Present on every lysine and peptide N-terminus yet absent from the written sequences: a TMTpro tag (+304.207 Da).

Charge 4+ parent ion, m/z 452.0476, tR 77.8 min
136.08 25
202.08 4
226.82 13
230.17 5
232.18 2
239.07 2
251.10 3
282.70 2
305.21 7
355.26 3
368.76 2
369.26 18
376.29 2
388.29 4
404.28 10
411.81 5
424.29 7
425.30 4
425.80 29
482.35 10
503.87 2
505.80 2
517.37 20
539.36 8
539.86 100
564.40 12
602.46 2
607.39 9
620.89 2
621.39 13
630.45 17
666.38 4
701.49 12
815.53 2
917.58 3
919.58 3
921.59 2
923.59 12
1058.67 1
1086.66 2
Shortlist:
  KIIDYIK (confidence 70%)
  KLLDYLK (confidence 20%)
The I/L forms fit the peaks equally well.
Observed mass: 1804.161 Da
Annotated peaks, taking the likeliest candidate:
b4++: 539.86
b2++: 425.80
imm Y: 136.08
b1++: 369.26
b5++: 621.39
y2: 564.40
b3++: 482.35
intact tag: 305.21
y2++: 282.70

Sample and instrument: Digestion protease: trypsin. Instrument for these spectra: Orbitrap Fusion Lumos.